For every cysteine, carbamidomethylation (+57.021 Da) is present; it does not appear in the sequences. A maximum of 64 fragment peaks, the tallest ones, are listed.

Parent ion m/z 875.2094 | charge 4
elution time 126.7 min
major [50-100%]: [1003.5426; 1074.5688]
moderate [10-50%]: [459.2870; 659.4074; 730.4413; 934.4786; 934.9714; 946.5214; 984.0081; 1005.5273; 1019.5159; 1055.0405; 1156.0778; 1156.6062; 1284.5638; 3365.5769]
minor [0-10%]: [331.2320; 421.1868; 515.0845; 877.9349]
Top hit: AEKVYATYTQEQVDKIVAAMALAGSEASLQLAK (confidence 90%)
Monoisotopic mass: 3496.8123 Da | Intensity explained: 76% | Bonds covered: 13 of 32 | Protein: Aldehyde-alcohol dehydrogenase (adhE, A0AAX1K2M4) | Position in protein: 30-62 | Order not fixed by the main ion series: A1-K15, M20-A21, S25-E26, S28-L29, L31-K33
Fragment matches: y(3)+ = 331.2320 | y(4)+ = 459.2870 | y(6)+ = 659.4074 | y(7)+ = 730.4413 | y(9)+ = 946.5214 | y(10)+ = 1003.5426 | y(11)+ = 1074.5688 | b(15)++ = 877.9349 | b(16)++ = 934.4786 | b(17)++ = 984.0081 | b(18)++ = 1019.5159 | b(19)++ = 1055.0405 | b(21)++ = 1156.0778

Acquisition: The origin of the sample is Streptococcus mutans serotype C. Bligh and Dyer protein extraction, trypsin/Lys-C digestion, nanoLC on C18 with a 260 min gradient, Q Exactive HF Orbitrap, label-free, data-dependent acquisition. Conditions of this sample: material: cytoplasmic membrane; medium: Terleckyj defined medium; genotype: srtA deletion. Proteolysis: trypsin. Measurements were performed with Q Exactive HF as the instrument.